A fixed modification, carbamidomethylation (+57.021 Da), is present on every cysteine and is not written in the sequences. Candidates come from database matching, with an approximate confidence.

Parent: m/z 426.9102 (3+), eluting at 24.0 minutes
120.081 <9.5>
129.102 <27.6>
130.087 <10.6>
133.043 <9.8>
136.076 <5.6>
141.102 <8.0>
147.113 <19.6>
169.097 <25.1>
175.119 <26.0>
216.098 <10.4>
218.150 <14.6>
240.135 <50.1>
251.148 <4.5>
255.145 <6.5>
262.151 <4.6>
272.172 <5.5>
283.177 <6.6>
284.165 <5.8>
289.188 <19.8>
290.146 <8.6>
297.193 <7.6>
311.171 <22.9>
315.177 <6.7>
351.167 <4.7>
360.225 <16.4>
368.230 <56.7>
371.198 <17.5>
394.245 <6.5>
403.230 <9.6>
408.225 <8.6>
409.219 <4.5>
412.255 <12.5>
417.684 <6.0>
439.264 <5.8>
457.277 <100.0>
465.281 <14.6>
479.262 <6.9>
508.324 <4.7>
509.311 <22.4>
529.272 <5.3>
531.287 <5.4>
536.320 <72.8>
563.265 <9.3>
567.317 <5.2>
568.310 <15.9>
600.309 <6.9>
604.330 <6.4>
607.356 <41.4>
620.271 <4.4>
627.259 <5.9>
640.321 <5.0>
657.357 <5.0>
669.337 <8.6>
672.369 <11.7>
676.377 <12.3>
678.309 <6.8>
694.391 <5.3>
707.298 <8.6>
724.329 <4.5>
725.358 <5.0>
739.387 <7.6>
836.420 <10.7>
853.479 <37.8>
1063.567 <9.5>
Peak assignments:
y1 +K 147.113
y2 +A 218.150
y3 +A 289.188
y4 +A 360.225
y5 +P 457.277
y7 +SQ 672.369
b3 +KPA 297.193
b4 +A 368.230
b5 +P 465.281
b6 +A 536.320
b7 +A 607.356
b8 +S 694.391
b12 2+ 531.287
y1-H2O 129.102
y1-NH3 130.087
y6-NH3 568.310
b8-H2O 676.377
a6 508.324
int PA-CO 141.102
int PA 169.097
int SQ 216.098
int PAA 240.135
int AAPA 311.171
int PAAPA 408.225
int PAAPAA 479.262
Interpretation: KPAAPAASQPAAAK
Match confidence: 0.99
Next best: none in contention
Modified residues: none; Monoisotopic mass: 1277.7092 Da; Error: -0.3 ppm; Intensity explained: 63%; Bond coverage: 11 of 13; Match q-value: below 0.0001; Neutral mass: 1277.709 Da; Residues the ladder does not order: K1-A3

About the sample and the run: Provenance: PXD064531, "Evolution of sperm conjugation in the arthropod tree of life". The sample: organism: Cuerna striata; material: spermatostyles (pooled from several males); extract: SDS-PAGE gel slice, in-gel tryptic digest; fraction: gel slice 3. Digestion protease: trypsin. Acquisition instrument: Orbitrap Fusion Lumos.